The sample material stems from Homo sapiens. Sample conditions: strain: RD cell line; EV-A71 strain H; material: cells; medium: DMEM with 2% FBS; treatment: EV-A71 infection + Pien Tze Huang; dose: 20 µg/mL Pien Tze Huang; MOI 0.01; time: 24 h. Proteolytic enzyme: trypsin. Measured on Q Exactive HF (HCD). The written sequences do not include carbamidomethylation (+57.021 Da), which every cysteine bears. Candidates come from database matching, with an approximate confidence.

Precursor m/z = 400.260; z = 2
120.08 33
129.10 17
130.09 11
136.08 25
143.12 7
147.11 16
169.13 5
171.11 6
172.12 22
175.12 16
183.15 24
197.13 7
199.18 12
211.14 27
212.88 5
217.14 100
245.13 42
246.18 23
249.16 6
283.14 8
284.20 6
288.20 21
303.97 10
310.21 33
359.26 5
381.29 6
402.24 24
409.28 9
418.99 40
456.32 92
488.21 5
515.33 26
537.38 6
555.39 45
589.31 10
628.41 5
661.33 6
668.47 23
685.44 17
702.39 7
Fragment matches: 147.11: y1, 359.26: y3, 456.32: y4, 555.39: y5, 129.10: y1-H2O, 130.09: y1-NH3, 169.13: PV-CO internal, 197.13: PV internal, 310.21: PVL internal, 409.28: VPVL internal, 120.08: imm(F)
Interpretation: FPVPVLK
Conf.: 0.98
PTMs: none
Elemental formula: C41H66N8O8
Calculated mass: 798.5004 Da
Share of listed intensity explained: 34%
Protein: Kelch-like protein 13 (KLHL13, Q9P2N7)
Position in protein: 15-21
Taxon: Homo sapiens
Precursor neutral mass: 798.505 Da
Order not fixed by the main ion series: F1-P2, V5-L6